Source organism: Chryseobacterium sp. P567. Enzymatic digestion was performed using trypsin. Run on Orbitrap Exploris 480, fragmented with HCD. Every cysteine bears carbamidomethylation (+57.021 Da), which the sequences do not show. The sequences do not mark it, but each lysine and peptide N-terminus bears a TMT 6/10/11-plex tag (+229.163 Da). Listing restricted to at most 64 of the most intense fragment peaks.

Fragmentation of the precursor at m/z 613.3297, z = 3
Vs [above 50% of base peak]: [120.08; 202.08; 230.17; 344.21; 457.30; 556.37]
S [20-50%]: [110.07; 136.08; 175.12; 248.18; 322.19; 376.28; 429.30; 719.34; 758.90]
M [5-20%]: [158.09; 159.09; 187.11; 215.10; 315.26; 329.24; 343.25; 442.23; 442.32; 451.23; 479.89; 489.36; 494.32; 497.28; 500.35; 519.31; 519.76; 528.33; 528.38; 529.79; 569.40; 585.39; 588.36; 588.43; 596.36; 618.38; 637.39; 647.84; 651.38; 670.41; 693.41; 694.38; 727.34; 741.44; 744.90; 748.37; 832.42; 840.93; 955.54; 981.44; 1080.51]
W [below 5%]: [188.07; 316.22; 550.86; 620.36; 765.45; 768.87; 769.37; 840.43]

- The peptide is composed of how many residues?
  The peptide is 13 residues long.

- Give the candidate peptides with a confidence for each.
  1. IVNNAVDRFEEFR | 99%

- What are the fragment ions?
  y_1 +R (175.12), y_2 +F (322.19), y_3 +E (451.23), y_5 +FE (727.34), y_6(2+) +R (442.23), y_12(2+) (748.37), b_1 +I (343.25), b_2 +V (442.32), b_3 +N (556.37), b_4 +N (670.41), b_5 +A (741.44), b_7 +VD (955.54), b_10(2+) +RFE (694.38), b_11(2+) +E (758.90), y_1-17 (158.09), y_7-17 (981.44), y_8-17 (1080.51), a_1 (315.26), imm(F) (120.08), tag ion (230.17)

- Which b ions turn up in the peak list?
  b1, b2, b3, b4, b5, b7, b10 and b11.

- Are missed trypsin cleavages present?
  Missed cleavage count: 1; located after R8.

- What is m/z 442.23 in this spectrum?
  Ion y_6(2+) is the peak at m/z 442.23: the last 6 residues (RFEEFR), charge 2+.